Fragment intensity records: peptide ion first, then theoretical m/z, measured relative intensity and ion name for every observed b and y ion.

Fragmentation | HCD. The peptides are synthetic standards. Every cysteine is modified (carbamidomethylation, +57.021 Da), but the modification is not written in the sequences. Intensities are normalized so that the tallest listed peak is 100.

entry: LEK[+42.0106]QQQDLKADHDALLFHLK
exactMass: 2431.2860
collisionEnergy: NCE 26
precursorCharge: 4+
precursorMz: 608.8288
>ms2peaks
'147.113','8.0' (y1)
'243.134','26.0' (b2)
'260.197','7.0' (y2)
'397.256','2.0' (y3)
'413.239','9.0' (b3)
'421.268','2.0' (y7(2+))
'492.920','2.0' (b12(3+))
'507.624','10.0' (y13(3+))
'531.262','31.0' (b13(3+))
'541.298','5.0' (b4)
'544.324','13.0' (y4)
'545.967','3.0' (y14(3+))
'547.311','25.0' (y9(2+))
'554.941','31.0' (b14(3+))
'592.636','9.0' (b15(3+))
'604.825','17.0' (y10(2+))
'631.339','10.0' (y16(3+))
'640.343','8.0' (y11(2+))
'657.408','17.0' (y5)
'670.346','3.0' (b11(2+))
'674.025','11.0' (y17(3+))
'704.391','13.0' (y12(2+))
'725.039','17.0' (b18(3+))
'730.727','100.0' (y18(3+))
'738.876','3.0' (b12(2+))
'770.492','12.0' (y6)
'773.741','38.0' (y19(3+))
'797.415','7.0' (b6)
'818.446','7.0' (y14(2+))
'841.529','10.0' (y7)
'912.442','3.0' (b7)
'944.992','3.0' (b16(2+))
'946.505','7.0' (y16(2+))
'956.556','4.0' (y8)
'1018.526','7.0' (b17(2+))

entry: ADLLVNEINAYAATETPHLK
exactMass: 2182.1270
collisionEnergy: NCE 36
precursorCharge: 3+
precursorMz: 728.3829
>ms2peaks
'147.113','12.0' (y1)
'187.071','22.0' (b2)
'260.197','11.0' (y2)
'298.182','2.0' (y5(2+))
'300.155','100.0' (b3)
'397.256','21.0' (y3)
'413.239','23.0' (b4)
'494.309','95.0' (y4)
'512.308','6.0' (b5)
'595.356','26.0' (y5)
'724.399','16.0' (y6)
'755.393','6.0' (b7)
'825.446','32.0' (y7)
'868.477','2.0' (b8)
'896.484','45.0' (y8)
'967.521','54.0' (y9)
'982.520','3.0' (b9)
'1053.557','5.0' (b10)
'1130.584','27.0' (y10)
'1201.621','16.0' (y11)
'1315.664','23.0' (y12)
'1428.748','5.0' (y13)

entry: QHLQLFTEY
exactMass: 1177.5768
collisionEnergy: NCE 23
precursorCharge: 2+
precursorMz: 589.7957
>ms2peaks
'182.081','100.0' (y1)
'266.125','4.0' (b2)
'311.124','24.0' (y2)
'379.209','6.0' (b3)
'384.214','6.0' (b6(2+))
'412.171','33.0' (y3)
'434.737','16.0' (b7(2+))
'499.259','17.0' (b8(2+))
'507.267','16.0' (b4)
'559.240','13.0' (y4)
'620.352','35.0' (b5)
'672.324','4.0' (y5)
'767.420','66.0' (b6)
'868.468','42.0' (b7)
'997.510','62.0' (b8)

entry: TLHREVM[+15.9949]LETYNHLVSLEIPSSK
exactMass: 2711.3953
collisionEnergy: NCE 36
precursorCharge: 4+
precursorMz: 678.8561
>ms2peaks
'147.113','10.0' (y1)
'215.139','10.0' (b2)
'234.145','19.0' (y2)
'321.177','9.0' (y3)
'352.198','3.0' (b3)
'368.709','10.0' (b6(2+))
'418.230','100.0' (y4)
'442.226','19.0' (b7(2+))
'498.768','10.0' (b8(2+))
'531.314','14.0' (y5)
'547.600','10.0' (b13(3+))
'563.290','19.0' (b9(2+))
'613.814','19.0' (b10(2+))
'637.342','3.0' (b5)
'695.345','3.0' (b11(2+))
'736.410','10.0' (b6)
'752.367','12.0' (b12(2+))
'773.440','3.0' (y7)
'820.896','8.0' (b13(2+))
'860.472','18.0' (y8)
'877.438','9.0' (b14(2+))
'883.445','9.0' (b7)
'926.972','3.0' (b15(2+))
'959.541','19.0' (y9)
'970.488','4.0' (b16(2+))
'996.530','4.0' (b8)
'1072.625','5.0' (y10)
'1091.552','4.0' (b18(2+))
'1226.620','4.0' (b10)
'1503.726','3.0' (b12)

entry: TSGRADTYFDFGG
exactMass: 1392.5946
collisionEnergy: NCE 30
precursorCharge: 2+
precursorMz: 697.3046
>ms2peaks
'133.061','8.0' (y2)
'189.087','5.0' (b2)
'280.129','28.0' (y3)
'395.156','3.0' (y4)
'402.210','3.0' (b4)
'426.696','4.0' (b8(2+))
'500.230','3.0' (b9(2+))
'542.225','2.0' (y5)
'557.744','22.0' (b10(2+))
'588.274','14.0' (b6)
'631.278','2.0' (b11(2+))
'689.321','18.0' (b7)
'852.385','42.0' (b8)
'999.453','26.0' (b9)
'1114.480','100.0' (b10)
'1205.522','2.0' (y11)
'1261.548','4.0' (b11)

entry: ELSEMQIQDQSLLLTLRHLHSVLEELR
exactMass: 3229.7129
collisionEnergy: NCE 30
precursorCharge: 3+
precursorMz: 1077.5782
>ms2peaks
'175.119','12.2' (y1)
'243.134','10.8' (b2)
'288.203','17.6' (y2)
'330.166','6.8' (b3)
'417.246','2.7' (y3)
'459.209','10.8' (b4)
'590.249','10.8' (b5)
'694.891','4.1' (y11(2+))
'718.308','8.1' (b6)
'751.434','9.5' (y12(2+))
'758.441','2.7' (y6)
'801.957','18.9' (y13(2+))
'831.392','2.7' (b7)
'845.473','2.7' (y7)
'858.499','17.6' (y14(2+))
'915.041','10.8' (y15(2+))
'971.583','9.5' (y16(2+))
'982.532','8.1' (y8)
'1015.099','17.6' (y17(2+))
'1068.560','6.8' (b18(2+))
'1079.129','43.2' (y18(2+))
'1136.642','48.7' (y19(2+))
'1200.672','100.0' (y20(2+))
'1232.675','8.1' (y10)
'1257.214','66.2' (y21(2+))
'1321.243','31.1' (y22(2+))
'1386.763','24.3' (y23(2+))
'1451.284','5.4' (y24(2+))
'1494.800','12.2' (y25(2+))

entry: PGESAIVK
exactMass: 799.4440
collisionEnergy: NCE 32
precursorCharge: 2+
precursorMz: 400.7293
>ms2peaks
'147.113','64.0' (y1)
'155.081','24.0' (b2)
'246.181','45.0' (y2)
'284.124','45.0' (b3)
'359.265','10.0' (y3)
'371.156','11.0' (b4)
'430.302','4.0' (y4)
'442.193','58.0' (b5)
'517.334','18.0' (y5)
'555.277','26.0' (b6)
'646.377','17.0' (y6)
'654.346','2.0' (b7)
'703.398','100.0' (y7)

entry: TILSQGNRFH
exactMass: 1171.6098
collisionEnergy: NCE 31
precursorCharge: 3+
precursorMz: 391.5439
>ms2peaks
'156.077','50.0' (y1)
'215.139','24.0' (b2)
'303.145','6.0' (y2)
'315.659','6.0' (y5(2+))
'379.688','15.0' (y6(2+))
'423.204','65.0' (y7(2+))
'459.246','4.0' (y3)
'479.746','19.0' (y8(2+))
'573.289','9.0' (y4)
'630.311','100.0' (y5)
'758.369','36.0' (y6)
'845.401','61.0' (y7)

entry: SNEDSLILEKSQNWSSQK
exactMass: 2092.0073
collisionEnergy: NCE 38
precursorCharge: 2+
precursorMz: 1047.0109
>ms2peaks
'147.113','20.0' (y1)
'202.082','100.0' (b2)
'331.125','49.0' (b3)
'362.203','45.0' (y3)
'446.152','41.0' (b4)
'449.235','43.0' (y4)
'533.184','32.0' (b5)
'635.315','38.0' (y5)
'646.268','12.0' (b6)
'749.358','16.0' (y6)
'964.448','36.0' (y8)
'1092.543','15.0' (y9)
'1221.586','18.0' (y10)

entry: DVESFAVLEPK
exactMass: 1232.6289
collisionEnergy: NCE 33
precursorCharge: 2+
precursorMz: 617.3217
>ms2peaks
'147.113','9.3' (y1)
'215.103','83.8' (b2)
'244.166','100.0' (y2)
'344.145','25.6' (b3)
'373.208','18.6' (y3)
'431.177','7.0' (b4)
'486.292','32.6' (y4)
'585.361','27.9' (y5)
'649.283','4.7' (b6)
'656.398','51.2' (y6)
'748.351','4.7' (b7)
'803.466','30.2' (y7)
'890.498','65.1' (y8)
'1019.541','67.5' (y9)

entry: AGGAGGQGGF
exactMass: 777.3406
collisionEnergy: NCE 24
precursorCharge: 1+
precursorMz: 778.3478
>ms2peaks
'166.086','3.0' (y1)
'186.087','9.0' (b3)
'257.124','12.0' (b4)
'280.129','5.0' (y3)
'314.146','16.0' (b5)
'371.167','26.0' (b6)
'408.188','37.0' (y4)
'465.209','30.0' (y5)
'499.226','100.0' (b7)
'522.231','82.0' (y6)
'556.247','36.0' (b8)
'593.268','25.0' (y7)
'613.269','35.0' (b9)
'650.289','57.0' (y8)
'707.311','13.0' (y9)

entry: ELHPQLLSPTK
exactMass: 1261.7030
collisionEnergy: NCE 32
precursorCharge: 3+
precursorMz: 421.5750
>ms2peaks
'147.113','27.4' (y1)
'173.110','10.5' (y3(2+))
'216.626','5.3' (y4(2+))
'248.160','34.7' (y2)
'345.213','86.3' (y3)
'380.193','21.1' (b3)
'432.245','100.0' (y4)
'442.266','1.1' (y8(2+))
'510.795','2.1' (y9(2+))
'545.329','26.3' (y5)
'605.304','17.9' (b5)
'658.413','7.4' (y6)
'718.388','13.7' (b6)
'786.472','2.1' (y7)
'831.472','1.1' (b7)
'883.525','4.2' (y8)

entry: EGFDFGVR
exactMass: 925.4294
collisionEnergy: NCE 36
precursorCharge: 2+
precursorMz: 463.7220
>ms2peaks
'175.119','38.0' (y1)
'187.071','5.0' (b2)
'274.187','8.0' (y2)
'331.209','71.0' (y3)
'478.277','100.0' (y4)
'593.304','59.0' (y5)
'740.373','8.0' (y6)
'797.394','9.0' (y7)

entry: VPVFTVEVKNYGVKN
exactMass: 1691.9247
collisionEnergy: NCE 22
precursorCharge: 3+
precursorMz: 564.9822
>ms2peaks
'133.061','18.2' (y1)
'197.128','36.4' (b2)
'261.156','9.1' (y2)
'296.197','9.1' (b3)
'461.261','27.3' (y8(2+))
'575.317','4.5' (y10(2+))
'625.841','18.2' (y11(2+))
'694.352','9.1' (y6)
'699.375','59.1' (y12(2+))
'716.895','9.1' (b13(2+))
'748.909','100.0' (y13(2+))
'772.424','13.6' (b7)
'780.943','13.6' (b14(2+))
'797.435','81.9' (y14(2+))